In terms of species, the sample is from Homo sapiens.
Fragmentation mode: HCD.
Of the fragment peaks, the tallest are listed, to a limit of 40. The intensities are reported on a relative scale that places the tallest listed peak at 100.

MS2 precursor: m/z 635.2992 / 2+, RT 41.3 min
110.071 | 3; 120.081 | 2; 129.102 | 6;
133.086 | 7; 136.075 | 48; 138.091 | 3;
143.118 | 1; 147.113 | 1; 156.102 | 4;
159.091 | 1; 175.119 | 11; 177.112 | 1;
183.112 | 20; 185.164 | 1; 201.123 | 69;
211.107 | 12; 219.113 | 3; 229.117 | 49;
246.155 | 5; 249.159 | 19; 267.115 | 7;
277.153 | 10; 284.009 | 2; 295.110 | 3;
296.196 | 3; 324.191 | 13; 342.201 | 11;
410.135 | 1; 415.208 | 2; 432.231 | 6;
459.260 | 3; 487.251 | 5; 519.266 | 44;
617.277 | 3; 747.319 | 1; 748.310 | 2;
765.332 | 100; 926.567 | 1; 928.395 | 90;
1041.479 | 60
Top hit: EVLYMDSWAR (99%)
Mass error: -1.7 ppm; Share of listed intensity explained: 90%; Bonds covered: 7 of 9; Protein match: Interferon-related developmental regulator 2 (IFRD2, Q12894); Location: 355-364; Species: Homo sapiens
Matched peaks: {"y6": 765.33, "y7": 928.40, "a2": 201.12, "y8": 1041.48, "b2": 229.12, "imm(Y)": 136.08, "y4": 519.27, "int. LY-CO": 249.16, "b3-H2O": 324.19, "b2-H2O": 211.11, "b3": 342.20, "y1": 175.12, "int. LY": 277.15, "int. YM-CO": 267.12, "y3": 432.23, "y2": 246.16, "b4-H2O": 487.25, "int. YM": 295.11, "y3-NH3": 415.21, "y6-NH3": 748.31, "int. YMD": 410.14, "y6-H2O": 747.32, "imm(W)": 159.09}